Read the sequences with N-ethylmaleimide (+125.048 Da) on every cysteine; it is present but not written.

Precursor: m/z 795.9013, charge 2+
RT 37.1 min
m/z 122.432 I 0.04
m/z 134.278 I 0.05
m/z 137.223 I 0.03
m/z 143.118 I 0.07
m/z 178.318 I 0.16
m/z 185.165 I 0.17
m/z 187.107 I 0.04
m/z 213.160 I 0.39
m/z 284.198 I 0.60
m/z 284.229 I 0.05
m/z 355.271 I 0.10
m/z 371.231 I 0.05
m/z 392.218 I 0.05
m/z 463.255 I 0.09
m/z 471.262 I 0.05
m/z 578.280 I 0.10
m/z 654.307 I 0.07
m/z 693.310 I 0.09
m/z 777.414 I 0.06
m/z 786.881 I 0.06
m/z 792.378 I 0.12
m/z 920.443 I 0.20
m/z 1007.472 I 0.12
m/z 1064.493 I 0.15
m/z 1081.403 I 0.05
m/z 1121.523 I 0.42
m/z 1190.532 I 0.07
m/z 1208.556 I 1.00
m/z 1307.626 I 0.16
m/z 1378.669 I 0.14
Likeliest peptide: VLAVSGGSGAVDDASTGK
Posterior probability: 0.99
Modifications: none
Chemical formula: C65H111N19O27
Precursor error: -1.0 ppm
Share of listed intensity explained: 86%
Cleavages seen: 12 of 17
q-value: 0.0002
Source protein: Proteophosphoglycan ppg4 (FGENESH: predicted gene_3.141, A0A0K3C804)
Position in protein: 883-900
What each peak is:
mz,ion
185.165,a2
187.107,y2-NH3
213.160,b2
284.198,b3
371.231,internal LAVS
392.218,y4
463.255,y5
578.280,y6
654.307,y15++
693.310,y7
786.881,prec-H2O++
792.378,y8
920.443,y10
1007.472,y11
1064.493,y12
1121.523,y13
1190.532,y14-H2O
1208.556,y14
1307.626,y15
1378.669,y16

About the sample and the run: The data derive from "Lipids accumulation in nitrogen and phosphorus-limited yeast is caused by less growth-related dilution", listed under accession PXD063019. The study's record names Yarrowia lipolytica and Rhodotorula toruloides. Conditions of this sample: strain: IFO0880; material: cells; method: label-free data-dependent acquisition, Orbitrap Fusion Lumos. The proteins were cleaved with trypsin. Which fragmentation method? HCD.